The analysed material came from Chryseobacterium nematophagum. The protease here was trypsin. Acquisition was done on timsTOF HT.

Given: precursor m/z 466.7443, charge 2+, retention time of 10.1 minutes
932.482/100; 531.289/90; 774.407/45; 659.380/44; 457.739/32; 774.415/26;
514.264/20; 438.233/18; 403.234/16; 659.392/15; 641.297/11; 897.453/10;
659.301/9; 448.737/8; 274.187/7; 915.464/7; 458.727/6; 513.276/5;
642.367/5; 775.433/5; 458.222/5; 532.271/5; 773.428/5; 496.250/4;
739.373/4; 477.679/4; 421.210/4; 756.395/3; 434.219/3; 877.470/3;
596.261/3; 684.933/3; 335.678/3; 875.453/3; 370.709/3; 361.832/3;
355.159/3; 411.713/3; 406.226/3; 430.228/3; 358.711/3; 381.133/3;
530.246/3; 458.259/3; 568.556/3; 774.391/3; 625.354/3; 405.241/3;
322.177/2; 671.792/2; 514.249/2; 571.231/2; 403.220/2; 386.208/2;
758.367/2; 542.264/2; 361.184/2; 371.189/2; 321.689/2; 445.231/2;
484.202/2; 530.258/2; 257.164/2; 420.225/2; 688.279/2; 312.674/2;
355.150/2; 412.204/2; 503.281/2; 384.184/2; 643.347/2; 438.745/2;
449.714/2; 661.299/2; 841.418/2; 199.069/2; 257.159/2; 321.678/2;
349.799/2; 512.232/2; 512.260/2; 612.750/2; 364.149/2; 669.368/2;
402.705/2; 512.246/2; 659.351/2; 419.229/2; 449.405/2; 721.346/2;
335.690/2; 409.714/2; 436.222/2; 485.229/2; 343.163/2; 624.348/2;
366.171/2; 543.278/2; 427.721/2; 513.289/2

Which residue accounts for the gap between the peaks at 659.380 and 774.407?
The gap comes to 115.027. The residue that fits is asparagine (N) with deamidation, residue mass 115.027.

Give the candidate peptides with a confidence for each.
1) GTN[Deamidated]KQEVR	very strong

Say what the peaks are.
y2-NH3 257.159, y2 274.187, y5-NH3^2 321.678, b4-H2O 384.184, y3-NH3 386.208, y3 403.234, y7^2 438.233, parent-H2O^2 457.739, parent-NH3^2 458.222, b5-H2O 512.246, y4-H2O 513.276, y4-NH3 514.264, b5 530.258, y4 531.289, b6-H2O 641.297, y5-NH3 642.367, b6 659.301, y5 659.380, y6-H2O 756.395, b7 758.367, y6 774.407, y7 875.453, parent 932.482

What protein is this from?
T9SS C-terminal target domain-containing protein (D1631_04930, A0A3M7TCW8), residues 774 to 781 (shared; other genes: 1).

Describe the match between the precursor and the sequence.
The calculated m/z comes out at 466.7434, for an error of +1.9 ppm.